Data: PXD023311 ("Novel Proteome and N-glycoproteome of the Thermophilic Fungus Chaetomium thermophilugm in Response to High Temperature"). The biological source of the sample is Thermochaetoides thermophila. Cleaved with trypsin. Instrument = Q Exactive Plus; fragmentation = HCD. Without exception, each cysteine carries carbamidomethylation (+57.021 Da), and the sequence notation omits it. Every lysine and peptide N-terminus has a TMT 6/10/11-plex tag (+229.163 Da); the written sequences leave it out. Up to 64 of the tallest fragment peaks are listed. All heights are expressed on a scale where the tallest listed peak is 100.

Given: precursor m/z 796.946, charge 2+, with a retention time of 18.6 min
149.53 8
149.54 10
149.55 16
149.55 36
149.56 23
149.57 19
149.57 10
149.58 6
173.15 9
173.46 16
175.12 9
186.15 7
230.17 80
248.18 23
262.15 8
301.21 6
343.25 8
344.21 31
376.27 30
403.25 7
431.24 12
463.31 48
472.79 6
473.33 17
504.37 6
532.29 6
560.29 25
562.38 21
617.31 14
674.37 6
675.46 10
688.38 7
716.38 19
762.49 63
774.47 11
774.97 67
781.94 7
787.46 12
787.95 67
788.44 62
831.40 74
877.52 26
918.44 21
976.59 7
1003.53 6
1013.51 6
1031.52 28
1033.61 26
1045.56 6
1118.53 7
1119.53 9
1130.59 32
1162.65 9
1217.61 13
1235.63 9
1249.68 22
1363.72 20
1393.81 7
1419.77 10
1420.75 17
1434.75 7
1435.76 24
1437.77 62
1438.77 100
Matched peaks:
376.27 y1 +K
463.31 y2 +S
562.38 y3 +V
675.46 y4 +L
762.49 y5 +S
877.52 y6 +D
976.59 y7 +V
1033.61 y8 +G
1162.65 y9 +E
1249.68 y10 +S
344.21 b1 +N
431.24 b2 +S
560.29 b3 +E
617.31 b4 +G
716.38 b5 +V
831.40 b6 +D
918.44 b7 +S
1031.52 b8 +L
1130.59 b9 +V
1217.61 b10 +S
1013.51 b8-H2O
403.25 a2
532.29 a3
688.38 a5
1003.53 a8
788.44 p-NH3²⁺
230.17 whole tag
Peptide: NSEGVDSLVSK
ID confidence: secure, 99%
Alternatives: -
Mods: only the fixed ones | Explained intensity: 50% | Bonds covered: 10 of 10 | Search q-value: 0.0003 | Source protein: Catalase (CTHT_0024820, G0S5M7) | Location: 695-705 | Organism: Chaetomium thermophilum | Residues whose order the peaks leave open: none